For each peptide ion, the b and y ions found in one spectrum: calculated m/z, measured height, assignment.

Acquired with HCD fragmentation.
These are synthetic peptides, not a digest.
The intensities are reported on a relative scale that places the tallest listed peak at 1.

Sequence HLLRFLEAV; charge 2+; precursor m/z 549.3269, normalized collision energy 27
118.0863	0.12 <y1>
189.1234	0.18 <y2>
251.1503	0.56 <b2>
318.1660	0.03 <y3>
334.2056	0.03 <b5(2+)>
364.2343	0.03 <b3>
390.7476	0.12 <b6(2+)>
455.2689	0.71 <b7(2+)>
490.7874	1.00 <b8(2+)>
520.3354	0.03 <b4>
667.4039	0.02 <b5>
734.4196	0.09 <y6>
780.4879	0.13 <b6>
847.5036	0.91 <y7>
909.5305	0.30 <b7>
960.5877	0.52 <y8>
980.5676	0.19 <b8>

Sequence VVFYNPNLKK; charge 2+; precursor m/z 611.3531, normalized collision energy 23
147.1128	0.05 <y1>
199.1441	0.43 <b2>
275.2078	0.05 <y2>
346.2125	0.15 <b3>
388.2918	0.01 <y3>
438.7505	0.02 <y7(2+)>
502.3347	0.01 <y4>
509.2758	0.03 <b4>
512.2847	0.96 <y8(2+)>
561.8190	0.24 <y9(2+)>
599.3875	0.22 <y5>
623.3188	0.05 <b5>
713.4304	0.27 <y6>
876.4938	0.37 <y7>
947.4985	0.03 <b8>
1023.5622	1.00 <y8>
1075.5935	0.01 <b9>
1122.6306	0.04 <y9>

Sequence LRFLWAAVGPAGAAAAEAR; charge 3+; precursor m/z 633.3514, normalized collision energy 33
175.1190	0.83 <y1>
246.1561	0.11 <y2>
429.7529	0.19 <b7(2+)>
442.7329	0.41 <y10(2+)>
446.2358	0.23 <y4>
471.2436	0.13 <y11(2+)>
517.2729	0.53 <y5>
588.3100	0.54 <y6>
659.3471	0.32 <y7>
716.3686	1.00 <y8>
787.4057	0.50 <y9>
858.4985	0.80 <b7>
884.4584	0.68 <y10>
941.4799	0.54 <y11>
957.5669	0.36 <b8>
1014.5883	0.52 <b9>
1040.5483	0.17 <y12>

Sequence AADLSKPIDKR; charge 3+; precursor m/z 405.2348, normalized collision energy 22
143.0815	0.20 <b2>
152.1106	0.01 <y2(2+)>
175.1190	0.01 <y1>
209.6241	0.01 <y3(2+)>
258.1085	0.08 <b3>
293.6634	0.01 <b6(2+)>
303.2139	0.14 <y2>
314.6925	0.03 <y5(2+)>
342.1898	0.01 <b7(2+)>
371.1925	0.01 <b4>
378.7400	0.03 <y6(2+)>
418.2408	0.01 <y3>
422.2560	0.15 <y7(2+)>
456.2453	0.01 <b9(2+)>
458.2245	0.01 <b5>
478.7980	0.16 <y8(2+)>
531.3250	0.01 <y4>
536.3115	1.00 <y9(2+)>
571.8300	0.25 <y10(2+)>
586.3195	0.01 <b6>
628.3777	0.08 <y5>
683.3723	0.01 <b7>
756.4727	0.01 <y6>
843.5047	0.01 <y7>
911.4833	0.01 <b9>

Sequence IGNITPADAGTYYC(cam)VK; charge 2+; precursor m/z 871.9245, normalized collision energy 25
147.1128	0.02 <y1>
171.1128	0.01 <b2>
246.1812	0.01 <y2>
285.1557	0.21 <b3>
398.2398	0.10 <b4>
406.2119	0.02 <y3>
499.2875	0.21 <b5>
569.2752	0.03 <y4>
596.3402	0.01 <b6>
622.7844	0.07 <y11(2+)>
667.3774	0.01 <b7>
673.3083	0.07 <y12(2+)>
729.8503	0.01 <y13(2+)>
732.3385	0.02 <y5>
782.4043	0.01 <b8>
786.8718	0.01 <y14(2+)>
815.3825	0.01 <y15(2+)>
833.3862	0.01 <y6>
853.4414	0.01 <b9>
890.4077	0.06 <y7>
910.4629	0.01 <b10>
961.4448	0.07 <y8>
1011.5106	0.01 <b11>
1076.4717	0.04 <y9>
1147.5088	0.02 <y10>
1174.5739	0.01 <b12>
1244.5616	1.00 <y11>
1337.6372	0.01 <b13>
1345.6093	0.31 <y12>
1458.6934	0.02 <y13>
1497.6678	0.01 <b14>
1596.7363	0.01 <b15>
1629.7577	0.01 <y15>